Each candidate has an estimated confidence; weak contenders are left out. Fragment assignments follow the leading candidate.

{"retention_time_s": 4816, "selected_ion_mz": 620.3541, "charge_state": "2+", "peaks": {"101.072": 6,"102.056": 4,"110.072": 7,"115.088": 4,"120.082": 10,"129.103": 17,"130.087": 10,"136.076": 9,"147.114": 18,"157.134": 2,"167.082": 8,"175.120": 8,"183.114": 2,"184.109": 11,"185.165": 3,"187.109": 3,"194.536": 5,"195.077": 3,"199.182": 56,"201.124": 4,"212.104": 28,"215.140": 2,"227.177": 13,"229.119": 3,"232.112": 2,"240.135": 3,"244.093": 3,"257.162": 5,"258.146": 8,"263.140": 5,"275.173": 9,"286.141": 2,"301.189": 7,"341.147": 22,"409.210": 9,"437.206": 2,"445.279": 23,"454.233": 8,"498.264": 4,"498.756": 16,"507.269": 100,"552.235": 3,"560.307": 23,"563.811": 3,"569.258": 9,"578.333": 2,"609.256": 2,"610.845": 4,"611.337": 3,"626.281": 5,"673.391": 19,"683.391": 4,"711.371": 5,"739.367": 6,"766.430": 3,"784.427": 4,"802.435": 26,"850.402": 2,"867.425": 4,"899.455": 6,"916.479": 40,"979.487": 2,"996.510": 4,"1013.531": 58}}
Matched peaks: 101.072 = imm Q, 102.056 = imm E, 129.103 = y1-H2O, 130.087 = y1-NH3, 147.114 = y1, 184.109 = int PN-CO, 199.182 = a2, 201.124 = int ID-CO, 212.104 = int PN, 227.177 = b2, 229.119 = int ID, 244.093 = int NE, 257.162 = y2-H2O, 258.146 = y2-NH3, 275.173 = y2, 286.141 = int IDG, 341.147 = int PNE, 445.279 = y4, 454.233 = int LPNE, 498.264 = y9-H2O^2, 498.756 = y9-NH3^2, 507.269 = y9^2, 560.307 = y5, 563.811 = y10^2, 569.258 = int PNEID, 626.281 = int PNEIDG, 673.391 = y6, 784.427 = y7-H2O, 802.435 = y7, 899.455 = y8-NH3, 916.479 = y8, 996.510 = y9-NH3, 1013.531 = y9
Leading candidate: LLPNEIDGLQK
Assignment confidence: confident, 99%
PTMs: none
Mass error: +5.3 ppm
Cleavages seen: 9 of 10
Precursor neutral mass: 1238.694 Da

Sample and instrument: The analysed material came from Homo sapiens. Recorded for this sample: material: saliva; clinical group: healthy. The peptide ions were fragmented by HCD.